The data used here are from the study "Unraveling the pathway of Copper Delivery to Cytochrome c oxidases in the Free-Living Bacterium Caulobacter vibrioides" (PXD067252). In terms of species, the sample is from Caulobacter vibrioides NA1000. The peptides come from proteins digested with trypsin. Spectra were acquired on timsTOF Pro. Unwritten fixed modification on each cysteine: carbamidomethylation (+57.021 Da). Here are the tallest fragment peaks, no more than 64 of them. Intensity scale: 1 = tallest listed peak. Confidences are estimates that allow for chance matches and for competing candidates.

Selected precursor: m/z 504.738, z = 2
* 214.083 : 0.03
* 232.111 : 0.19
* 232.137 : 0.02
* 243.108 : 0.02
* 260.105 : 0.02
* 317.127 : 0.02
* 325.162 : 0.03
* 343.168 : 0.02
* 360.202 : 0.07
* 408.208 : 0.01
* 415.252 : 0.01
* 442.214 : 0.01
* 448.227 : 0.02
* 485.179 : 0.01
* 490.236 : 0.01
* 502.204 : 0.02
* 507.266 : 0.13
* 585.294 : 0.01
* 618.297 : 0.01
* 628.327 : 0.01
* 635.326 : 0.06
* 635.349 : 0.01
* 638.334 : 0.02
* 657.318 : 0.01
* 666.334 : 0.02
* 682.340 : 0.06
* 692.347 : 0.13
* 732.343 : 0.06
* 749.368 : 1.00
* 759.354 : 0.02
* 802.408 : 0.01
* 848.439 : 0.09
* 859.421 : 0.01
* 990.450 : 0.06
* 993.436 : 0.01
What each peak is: {"232.111": "a(2)+", "232.137": "y(2)+", "243.108": "internal GGQ", "260.105": "b(2)+", "317.127": "b(3)+", "343.168": "y(3)-NH3+", "360.202": "y(3)+", "485.179": "b(5)-NH3+", "490.236": "y(4)-NH3+", "502.204": "b(5)+", "507.266": "y(4)+", "618.297": "y(5)-NH3+", "635.326": "y(5)+", "692.347": "y(6)+", "732.343": "y(7)-NH3+", "749.368": "y(7)+", "848.439": "y(8)+"}
Suggested sequence: CVGGQFQGR (very high, 99%)
Modifications: only the fixed ones; Monoisotopic mass: 1007.4607 Da; Share of listed intensity explained: 84%; Backbone bonds with an ion: 7 of 8; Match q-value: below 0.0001; Species: Caulobacter vibrioides; Order not shown by the fragments: G8-R9